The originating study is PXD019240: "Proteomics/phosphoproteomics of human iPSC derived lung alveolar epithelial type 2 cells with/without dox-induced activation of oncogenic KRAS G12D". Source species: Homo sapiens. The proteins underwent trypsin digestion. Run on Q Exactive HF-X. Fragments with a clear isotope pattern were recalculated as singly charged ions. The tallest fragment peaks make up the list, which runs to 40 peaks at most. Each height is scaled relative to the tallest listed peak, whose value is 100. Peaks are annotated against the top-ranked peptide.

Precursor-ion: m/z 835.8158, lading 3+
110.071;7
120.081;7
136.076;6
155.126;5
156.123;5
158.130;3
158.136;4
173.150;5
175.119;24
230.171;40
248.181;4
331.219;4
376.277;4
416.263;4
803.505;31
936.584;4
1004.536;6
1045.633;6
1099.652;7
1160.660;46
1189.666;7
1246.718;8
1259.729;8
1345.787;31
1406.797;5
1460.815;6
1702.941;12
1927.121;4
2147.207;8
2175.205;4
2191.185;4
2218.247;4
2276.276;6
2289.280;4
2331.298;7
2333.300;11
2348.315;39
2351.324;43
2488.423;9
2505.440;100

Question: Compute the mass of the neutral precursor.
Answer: 2504.426 Da, i.e. (m/z − 1.00728) × 3.

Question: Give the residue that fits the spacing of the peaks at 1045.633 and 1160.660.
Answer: The distance between the peaks is 115.027, which fits the residue mass of aspartate (D), 115.027.

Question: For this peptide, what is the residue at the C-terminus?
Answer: Arginine (R).

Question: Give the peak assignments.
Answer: 2505.440 (precursor), 1160.660 (b6), 230.171 (tag ion), 1345.787 (y9), 803.505 (b3), 175.119 (y1), 1702.941 (y12), 2147.207 (b12), 1259.729 (b7), 1246.718 (y8), 120.081 (imm. F), 1099.652 (y7), 1045.633 (b5), 1460.815 (y10), 136.076 (imm. Y), 1406.797 (b8), 1927.121 (b10), 2218.247 (b13), 936.584 (y6), 331.219 (b1), 416.263 (y4)

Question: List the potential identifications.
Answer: (tmt)-TK(tmt)DIEDVFYK(tmt)YGAIR
Confidence in the match: 99%

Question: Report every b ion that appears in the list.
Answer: b1, b3, b5, b6, b7, b8, b10, b12 and b13.

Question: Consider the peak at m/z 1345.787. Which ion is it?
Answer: m/z: 1345.787 | Ion: y9 | Description: the last 9 residues (VFYKYGAIR), charge 1+

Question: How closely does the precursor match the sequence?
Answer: With a calculated m/z of 835.8155, the error comes to +0.3 ppm.